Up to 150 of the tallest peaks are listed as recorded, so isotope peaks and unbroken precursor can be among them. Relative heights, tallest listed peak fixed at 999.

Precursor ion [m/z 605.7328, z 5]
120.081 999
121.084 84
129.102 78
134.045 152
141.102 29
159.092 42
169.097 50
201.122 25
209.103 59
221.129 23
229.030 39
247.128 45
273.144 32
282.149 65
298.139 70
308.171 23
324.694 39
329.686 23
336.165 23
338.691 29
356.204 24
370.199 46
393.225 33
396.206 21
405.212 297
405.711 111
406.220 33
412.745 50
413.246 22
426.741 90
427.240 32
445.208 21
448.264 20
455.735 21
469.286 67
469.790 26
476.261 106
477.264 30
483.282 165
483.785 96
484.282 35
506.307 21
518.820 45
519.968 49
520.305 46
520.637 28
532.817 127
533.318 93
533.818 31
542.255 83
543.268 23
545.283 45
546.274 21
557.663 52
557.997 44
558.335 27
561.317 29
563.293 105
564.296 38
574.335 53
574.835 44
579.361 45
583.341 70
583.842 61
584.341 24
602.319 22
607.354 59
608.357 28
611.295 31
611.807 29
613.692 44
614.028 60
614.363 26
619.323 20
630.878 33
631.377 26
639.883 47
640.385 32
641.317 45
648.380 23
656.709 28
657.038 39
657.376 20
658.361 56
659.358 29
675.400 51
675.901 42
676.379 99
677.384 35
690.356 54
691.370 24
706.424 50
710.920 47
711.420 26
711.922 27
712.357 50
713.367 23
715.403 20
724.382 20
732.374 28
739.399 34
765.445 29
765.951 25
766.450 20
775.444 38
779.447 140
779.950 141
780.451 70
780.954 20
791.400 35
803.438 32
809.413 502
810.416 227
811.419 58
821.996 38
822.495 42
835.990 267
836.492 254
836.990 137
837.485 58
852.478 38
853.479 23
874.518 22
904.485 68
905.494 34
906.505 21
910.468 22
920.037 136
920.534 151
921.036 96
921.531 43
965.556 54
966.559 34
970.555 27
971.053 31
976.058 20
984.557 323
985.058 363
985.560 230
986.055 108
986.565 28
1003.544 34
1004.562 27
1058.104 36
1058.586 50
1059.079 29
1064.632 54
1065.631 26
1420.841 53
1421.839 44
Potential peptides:
1. KLLSHC(cam)LLVTLAAHLPAEFTPAVHASLD 0.99
Modified residues: carbamidomethylation on C6
Precursor mass error: +0.3 ppm
Matched intensity: 79%
Bonds covered: 20 of 27
From protein: Hemoglobin subunit alpha (HBA1, P69905)
Protein positions: 100-127
Neutral mass: 3023.628 Da
Order not fixed by the main ion series: K1-H5, P16-A17, H24-S26
Annotated peaks: 120.081 is imm. F, 121.084 is imm. F 13C, 134.045 is y(1), 141.102 is internal-PA-28, 169.097 is internal-PA, 201.122 is internal-LS, 209.103 is internal-AH, 247.128 is y(2), 298.139 is internal-PAE, 308.171 is internal-AVH, 370.199 is b(6)^2, 393.225 is internal-LAAH, 396.206 is y(8)-18^2, 405.212 is y(8)^2, 405.711 is y(8)^2 13C, 426.741 is b(7)^2, 427.240 is b(7)^2 13C, 445.208 is internal-PAEF, 455.735 is y(9)^2, 476.261 is internal-PAVHA, 477.264 is internal-PAVHA 13C, 483.282 is b(8)^2, 483.785 is b(8)^2 13C, 484.282 is b(8)^2 13C2, 519.968 is b(14)^3, 520.305 is b(14)^3 13C, 520.637 is b(14)^3 13C2, 532.817 is b(9)^2, 533.318 is b(9)^2 13C, 533.818 is b(9)^2 13C2, 542.255 is y(5), 557.663 is b(15)^3, 557.997 is b(15)^3 13C, 558.335 is b(15)^3 13C2, 563.293 is internal-PAVHAS, 564.296 is internal-PAVHAS 13C, 574.335 is b(10)-18^2, 574.835 is b(10)-18^2 13C, 579.361 is b(5), 583.341 is b(10)^2, 583.842 is b(10)^2 13C, 584.341 is b(10)^2 13C2, 613.692 is b(17)^3, 614.028 is b(17)^3 13C, 614.363 is b(17)^3 13C2, 630.878 is b(11)-18^2, 631.377 is b(11)-18^2 13C, 639.883 is b(11)^2, 640.385 is b(11)^2 13C, 641.317 is y(6), 656.709 is b(18)^3, 675.400 is b(12)^2, 675.901 is b(12)^2 13C, 710.920 is b(13)^2, 711.420 is b(13)^2 13C, 711.922 is b(13)^2 13C2, 712.357 is y(7), 713.367 is y(7) 13C, 739.399 is b(6), 779.447 is b(14)^2, 779.950 is b(14)^2 13C, 780.451 is b(14)^2 13C2, 780.954 is b(14)^2 13C3, 791.400 is y(8)-18, 809.413 is y(8), 810.416 is y(8) 13C, 811.419 is y(8) 13C2, 835.990 is b(15)^2, 836.492 is b(15)^2 13C, 836.990 is b(15)^2 13C2, 837.485 is b(15)^2 13C3, 852.478 is b(7), 853.479 is b(7) 13C, 910.468 is y(9), 920.037 is b(17)^2, 920.534 is b(17)^2 13C, 921.036 is b(17)^2 13C2, 921.531 is b(17)^2 13C3, 965.556 is b(8), 966.559 is b(8) 13C, 984.557 is b(18)^2, 985.058 is b(18)^2 13C, 985.560 is b(18)^2 13C2, 986.055 is b(18)^2 13C3, 1058.104 is b(19)^2, 1064.632 is b(9), 1065.631 is b(9) 13C, 1420.841 is b(13), 1421.839 is b(13) 13C

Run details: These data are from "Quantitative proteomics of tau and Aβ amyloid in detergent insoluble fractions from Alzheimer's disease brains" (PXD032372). Sample from Homo sapiens. Sample conditions: material: frontal cortex; clinical group: Alzheimer's disease. Proteins were cut into peptides with Lys-N. Fragmentation: HCD; instrument: Orbitrap Eclipse.